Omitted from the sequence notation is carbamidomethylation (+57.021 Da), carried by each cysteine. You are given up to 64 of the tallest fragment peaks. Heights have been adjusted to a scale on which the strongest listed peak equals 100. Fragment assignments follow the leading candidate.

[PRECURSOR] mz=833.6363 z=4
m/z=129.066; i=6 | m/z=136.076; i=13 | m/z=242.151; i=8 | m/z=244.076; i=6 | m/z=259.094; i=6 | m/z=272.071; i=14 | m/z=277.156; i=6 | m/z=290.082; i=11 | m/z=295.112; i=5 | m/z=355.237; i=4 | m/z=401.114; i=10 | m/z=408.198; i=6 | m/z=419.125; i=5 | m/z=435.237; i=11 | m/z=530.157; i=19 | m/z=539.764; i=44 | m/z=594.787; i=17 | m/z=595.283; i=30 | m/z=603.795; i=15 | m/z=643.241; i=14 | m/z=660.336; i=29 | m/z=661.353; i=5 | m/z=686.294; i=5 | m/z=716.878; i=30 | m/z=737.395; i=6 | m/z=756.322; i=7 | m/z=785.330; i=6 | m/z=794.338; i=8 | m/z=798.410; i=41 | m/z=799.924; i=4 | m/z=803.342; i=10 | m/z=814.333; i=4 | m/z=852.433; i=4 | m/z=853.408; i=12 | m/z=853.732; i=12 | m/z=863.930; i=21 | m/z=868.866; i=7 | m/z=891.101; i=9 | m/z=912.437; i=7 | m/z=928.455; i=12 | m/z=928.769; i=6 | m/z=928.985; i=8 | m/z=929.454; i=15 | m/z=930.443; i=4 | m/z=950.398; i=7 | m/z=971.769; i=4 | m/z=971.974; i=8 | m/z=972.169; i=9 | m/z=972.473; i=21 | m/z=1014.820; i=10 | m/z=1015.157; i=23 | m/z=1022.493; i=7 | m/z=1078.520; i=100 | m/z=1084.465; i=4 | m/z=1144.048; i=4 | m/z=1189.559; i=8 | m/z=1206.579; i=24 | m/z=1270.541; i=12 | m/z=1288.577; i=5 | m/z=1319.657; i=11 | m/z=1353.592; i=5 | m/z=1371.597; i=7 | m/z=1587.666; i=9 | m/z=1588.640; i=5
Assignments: y(3) +PYR 435.237, y(6) +SSK 737.395, y(7) +D 852.433, y(9) +PE 1078.520, y(9)^2 539.764, y(10) +Q 1206.579, y(10)^2 603.795, y(11) +I 1319.657, y(11)^2 660.336, y(12)^2 +L 716.878, y(13)^2 +Y 798.410, y(14)^2 +M 863.930, y(15)^2 +E 928.455, y(16)^2 +S 971.974, y(17)^2 +T 1022.493, y(22)^3 853.408, y(23)^3 +I 891.101, y(26)^3 +EEI 1014.820, b(2) +EC 290.082, b(3) +E 419.125, b(7) 930.443, b(14)^2 803.342, b(15)^2 +M 868.866, b(16)^2 +Y 950.398, y(10)-17 1189.559, y(10)-18^2 594.787, y(10)-17^2 595.283, b(2)-18 272.071, b(3)-18 401.114, b(4)-18 530.157, b(5)-18 643.241, b(6)-18 756.322, b(7)-18 912.437, b(11)-18 1270.541, b(12)-18 1371.597, b(12)-18^2 686.294, b(14)-18 1587.666, b(14)-17 1588.640, b(14)-18^2 794.338, int IQ 242.151, int EE 259.094, int YL 277.156, int MY 295.112, int LIQ 355.237, int MYL 408.198, Imm-Y 136.076, y(26)^3+i 1015.157
Possible sequences: {"ECEEIIRN[Deamidated]GGETSEMYLIQPEDSSKPYR": 0.95}
PTMs: deamidation on N8
Theoretical neutral mass: 3330.5020 Da
Error: +4.2 ppm
Intensity explained: 85%
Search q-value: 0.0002
Neutral mass: 3330.516 Da
Residues the ladder does not order: E1-C2, E4-I5, N8-E11, P20-E21, S23-K25, P26-R28

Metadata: The digestion used trypsin. The instrument in this experiment was Orbitrap Fusion Lumos; ions were fragmented by HCD.